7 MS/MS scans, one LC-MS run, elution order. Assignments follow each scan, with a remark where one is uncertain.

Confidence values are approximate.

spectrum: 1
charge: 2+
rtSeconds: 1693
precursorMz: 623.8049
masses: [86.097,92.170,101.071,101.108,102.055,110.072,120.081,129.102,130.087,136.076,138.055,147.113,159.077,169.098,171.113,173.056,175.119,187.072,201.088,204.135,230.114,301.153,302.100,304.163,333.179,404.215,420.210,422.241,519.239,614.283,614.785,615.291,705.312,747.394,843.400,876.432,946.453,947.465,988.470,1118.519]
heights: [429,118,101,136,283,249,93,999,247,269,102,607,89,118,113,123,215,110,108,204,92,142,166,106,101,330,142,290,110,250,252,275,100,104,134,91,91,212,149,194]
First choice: KGDLQWN[Deamidated]AGEK, 0.99
Modified residues: deamidation on N7
Formula: C54H83N15O19
Taxon: Mus musculus
Peak identities: 129.10 -> y1-H2O | 147.11 -> y1 | 86.10 -> imm(L/I) | 404.22 -> y4 | 102.06 -> imm(E) | 615.29 -> p-NH3++ | 130.09 -> y1-NH3 | 1118.52 -> y10 | 301.15 -> b3 | 101.11 -> a1 | 843.40 -> b7 | 169.10 -> b2-NH3 | 519.24 -> y5 | 101.07 -> imm(Q) | 333.18 -> y3 | 705.31 -> y6 | 946.45 -> y8

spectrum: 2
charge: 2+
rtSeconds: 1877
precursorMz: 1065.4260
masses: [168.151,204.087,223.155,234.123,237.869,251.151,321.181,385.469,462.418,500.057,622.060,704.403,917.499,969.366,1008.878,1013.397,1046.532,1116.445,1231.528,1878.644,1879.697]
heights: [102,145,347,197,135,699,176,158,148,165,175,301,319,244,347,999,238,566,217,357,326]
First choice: LHGEGC[Carbamidomethyl]EDAFPC[Carbamidomethyl]SSTC[Carbamidomethyl]SSK as its M+1 isotope, 0.90
Modified residues: carbamidomethylation on C6, carbamidomethylation on C12 and carbamidomethylation on C16
Formula: C84H129N25O34S3
Taxon: Mus musculus
Peak identities: 1013.40 -> y9 | 251.15 -> b2 | 1116.45 -> b10 | 223.16 -> a2 | 969.37 -> b9 | 1231.53 -> y11 | 321.18 -> y3

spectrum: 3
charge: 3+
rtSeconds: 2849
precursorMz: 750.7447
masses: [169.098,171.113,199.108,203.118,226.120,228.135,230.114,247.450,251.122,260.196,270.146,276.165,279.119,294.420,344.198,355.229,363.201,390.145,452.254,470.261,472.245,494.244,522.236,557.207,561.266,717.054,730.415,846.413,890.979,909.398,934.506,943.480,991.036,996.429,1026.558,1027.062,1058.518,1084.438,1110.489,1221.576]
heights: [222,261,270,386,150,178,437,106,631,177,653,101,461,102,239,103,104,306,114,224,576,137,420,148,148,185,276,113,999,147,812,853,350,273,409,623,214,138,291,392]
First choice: TPALSPQRPLTTQ[Deamidated]QPQSGTLK, 0.40 or TPALSPQRPLTTQQ[Deamidated]PQSGTLK, 0.35 or TPALSPQ[Deamidated]RPLTTQQPQSGTLK, 0.10 or something else, 0.15
Taxon: Mus musculus
Peak identities for the leading candidate: 890.98 -> y16++ | 934.51 -> y17++ | 270.15 -> b3 | 1027.06 -> y19++ 13C | 1026.56 -> y19++ | 991.04 -> y18++ | 730.42 -> y7 | 199.11 -> b2 | 171.11 -> a2 | 470.26 -> b5 | 717.05 -> y20+++ | 260.20 -> y2 | 452.25 -> b5-H2O

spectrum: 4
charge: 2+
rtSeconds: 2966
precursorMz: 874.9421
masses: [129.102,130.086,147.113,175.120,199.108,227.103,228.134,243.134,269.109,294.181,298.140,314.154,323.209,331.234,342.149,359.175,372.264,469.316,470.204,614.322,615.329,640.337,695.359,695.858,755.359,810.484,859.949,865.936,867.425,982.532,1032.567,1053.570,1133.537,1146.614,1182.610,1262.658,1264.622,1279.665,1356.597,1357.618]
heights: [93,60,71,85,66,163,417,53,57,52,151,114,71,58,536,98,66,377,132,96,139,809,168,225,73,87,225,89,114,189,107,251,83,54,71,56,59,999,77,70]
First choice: C[Pyro-carbamidomethyl]VVQPEAGDLNNPPKK, 0.70 or something else, 0.30
Peak identities: 1279.67 -> y12 | 640.34 -> y12++ | 342.15 -> b3 | 228.13 -> int VQ | 469.32 -> y4 | 1053.57 -> y10 | 695.86 -> y13-NH3++ | 982.53 -> y9 | 695.36 -> y13-H2O++ | 227.10 -> int PE | 298.14 -> int PEA | 470.20 -> b4 | 314.15 -> a3 | 129.10 -> y1-H2O | 865.94 -> p-H2O++ | 810.48 -> y7 | 147.11 -> y1 | 323.21 -> int PPK | 1182.61 -> y11 | 372.26 -> y3 | 199.11 -> int PE-CO | 130.09 -> y1-NH3

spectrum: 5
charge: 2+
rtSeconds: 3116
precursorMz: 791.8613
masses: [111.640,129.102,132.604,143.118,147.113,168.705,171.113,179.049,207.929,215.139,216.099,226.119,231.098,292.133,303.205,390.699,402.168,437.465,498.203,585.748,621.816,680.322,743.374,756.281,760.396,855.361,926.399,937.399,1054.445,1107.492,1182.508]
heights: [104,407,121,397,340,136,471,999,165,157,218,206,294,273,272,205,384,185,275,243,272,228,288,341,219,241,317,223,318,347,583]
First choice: AVTEGAQAVEEPSIC[Carbamidomethyl], carrying a sodium ion in place of a proton (+21.982 Da) at an undetermined site, 0.90
Taxon: Mus musculus
Peak identities: 179.05 -> y1 | 1182.51 -> y11 | 171.11 -> b2 | 143.12 -> a2 | 1107.49 -> b11 | 756.28 -> y6 | 1054.45 -> y9 | 926.40 -> y8 | 231.10 -> int TE | 292.13 -> y2 | 855.36 -> y7

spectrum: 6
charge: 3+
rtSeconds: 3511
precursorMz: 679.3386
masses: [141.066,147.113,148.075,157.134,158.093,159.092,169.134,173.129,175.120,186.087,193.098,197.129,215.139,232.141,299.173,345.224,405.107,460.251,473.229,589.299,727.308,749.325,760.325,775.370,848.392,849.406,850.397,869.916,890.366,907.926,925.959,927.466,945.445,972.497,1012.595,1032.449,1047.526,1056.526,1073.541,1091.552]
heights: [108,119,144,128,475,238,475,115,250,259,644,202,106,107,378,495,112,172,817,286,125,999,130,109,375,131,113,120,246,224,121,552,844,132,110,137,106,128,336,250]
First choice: NALVSHLD[Dehydrated]GTTPVC[Carbamidomethyl]EDIGR, 0.65 or NALVSHLDGT[Dehydrated]TPVC[Carbamidomethyl]EDIGR, 0.10 or NALVS[Dehydrated]HLDGTTPVC[Carbamidomethyl]EDIGR, 0.05 or something else, 0.20
Peak identities for the leading candidate: 749.33 -> y6 | 945.45 -> y8 | 473.23 -> y8++ | 345.22 -> y3 | 158.09 -> a2 | 169.13 -> int PV-CO | 299.17 -> b3 | 848.39 -> y7 | 1073.54 -> b11-H2O | 589.30 -> y5 | 186.09 -> b2 | 175.12 -> y1 | 1091.55 -> b11 | 197.13 -> int PV | 460.25 -> y4 | 972.50 -> b10-H2O | 925.96 -> y17++ | 405.11 -> int C[Carbamidomethyl]ED | 232.14 -> y2

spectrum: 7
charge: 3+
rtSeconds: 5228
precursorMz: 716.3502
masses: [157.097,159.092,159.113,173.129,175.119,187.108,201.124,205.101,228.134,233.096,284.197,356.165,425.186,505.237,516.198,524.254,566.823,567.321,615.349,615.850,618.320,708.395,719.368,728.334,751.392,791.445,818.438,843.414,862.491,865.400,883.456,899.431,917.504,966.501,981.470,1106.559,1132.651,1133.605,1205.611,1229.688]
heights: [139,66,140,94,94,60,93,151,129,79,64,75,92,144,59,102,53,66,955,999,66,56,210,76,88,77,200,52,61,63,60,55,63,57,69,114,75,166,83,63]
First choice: SVYNFC[Carbamidomethyl]DKPWVFAQMVR, 0.85 or something else, 0.15
Modified residues: carbamidomethylation on C6
Formula: C99H143N25O25S2
Taxon: Mus musculus
Peak identities: 159.11 -> a2 | 175.12 -> y1 | 751.39 -> y6 | 159.09 -> imm(W) | 187.11 -> b2 | 899.43 -> y14++

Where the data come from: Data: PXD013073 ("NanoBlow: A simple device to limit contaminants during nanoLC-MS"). Material from Mus musculus was analysed. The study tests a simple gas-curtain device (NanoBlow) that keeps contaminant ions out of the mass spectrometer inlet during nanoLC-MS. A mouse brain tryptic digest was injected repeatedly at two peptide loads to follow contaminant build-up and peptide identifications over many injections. Sample details: material: brain tryptic digest; dose: 100 ng peptide injected. The digestion used trypsin. Data were collected with HCD fragmentation on Q Exactive.